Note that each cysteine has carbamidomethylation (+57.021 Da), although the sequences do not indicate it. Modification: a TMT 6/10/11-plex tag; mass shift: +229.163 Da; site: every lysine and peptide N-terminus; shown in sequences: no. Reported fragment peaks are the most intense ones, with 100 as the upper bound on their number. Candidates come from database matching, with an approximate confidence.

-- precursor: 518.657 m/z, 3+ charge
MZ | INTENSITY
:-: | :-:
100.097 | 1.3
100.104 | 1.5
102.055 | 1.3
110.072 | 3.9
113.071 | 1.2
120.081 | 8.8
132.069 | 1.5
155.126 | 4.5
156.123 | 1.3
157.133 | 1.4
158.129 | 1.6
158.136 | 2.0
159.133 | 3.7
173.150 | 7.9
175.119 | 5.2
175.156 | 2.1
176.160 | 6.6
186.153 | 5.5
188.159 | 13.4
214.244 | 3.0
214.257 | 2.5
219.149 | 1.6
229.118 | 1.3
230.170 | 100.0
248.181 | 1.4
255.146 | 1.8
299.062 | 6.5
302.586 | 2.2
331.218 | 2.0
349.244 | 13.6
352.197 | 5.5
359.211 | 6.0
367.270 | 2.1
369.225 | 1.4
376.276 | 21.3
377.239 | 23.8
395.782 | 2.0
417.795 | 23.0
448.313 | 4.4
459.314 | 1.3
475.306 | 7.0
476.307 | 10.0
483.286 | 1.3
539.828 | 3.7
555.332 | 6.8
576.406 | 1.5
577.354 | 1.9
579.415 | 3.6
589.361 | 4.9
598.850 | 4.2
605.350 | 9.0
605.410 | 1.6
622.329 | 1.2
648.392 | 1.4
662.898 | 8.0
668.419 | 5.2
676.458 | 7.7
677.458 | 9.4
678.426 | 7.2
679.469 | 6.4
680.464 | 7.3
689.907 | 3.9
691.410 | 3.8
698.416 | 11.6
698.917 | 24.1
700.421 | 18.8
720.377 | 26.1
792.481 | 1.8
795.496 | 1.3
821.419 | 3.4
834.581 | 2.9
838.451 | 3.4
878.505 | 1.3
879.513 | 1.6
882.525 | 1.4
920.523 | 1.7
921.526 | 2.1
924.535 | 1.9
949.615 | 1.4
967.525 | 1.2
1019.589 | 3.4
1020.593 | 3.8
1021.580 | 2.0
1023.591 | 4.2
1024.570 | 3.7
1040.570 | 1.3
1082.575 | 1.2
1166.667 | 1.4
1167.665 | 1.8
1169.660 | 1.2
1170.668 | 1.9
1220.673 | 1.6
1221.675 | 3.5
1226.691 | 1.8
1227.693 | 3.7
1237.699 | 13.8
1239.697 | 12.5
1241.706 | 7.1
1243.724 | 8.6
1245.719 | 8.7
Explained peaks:
  376.276 y1+
  367.270 y2++
  834.581 y3+
  417.795 y3++
  949.615 y4+
  475.306 y4++
  539.828 y5++
  589.361 y6++
  377.239 b1+
  476.307 b2+
  605.350 b3+
  720.377 b4+
  821.419 b5+
  349.244 a1+
  448.313 a2+
  577.354 a3+
  102.055 E immonium
  120.081 F immonium
  230.170 cleaved tag
Proposed sequence: FVEDTKK, almost certain
PTMs: only the fixed ones | Formula: C63[13C]12H123N12[15N]3O19 | Bonds covered: 6 of 6 | Observed mass: 1552.949 Da

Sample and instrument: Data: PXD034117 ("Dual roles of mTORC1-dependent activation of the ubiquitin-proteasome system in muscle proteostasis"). Sample origin: Mus musculus. Proteomics of mouse muscle with chronic mTORC1 stimulation through muscle-specific Tsc1 deletion, with or without PKB/Akt stimulation, compared with controls. The study tests how mTORC1 drives ubiquitin-proteasome system stimulation and muscle atrophy. Sample details: material: skeletal muscle. For digestion, trypsin was used. Run on Q Exactive HF.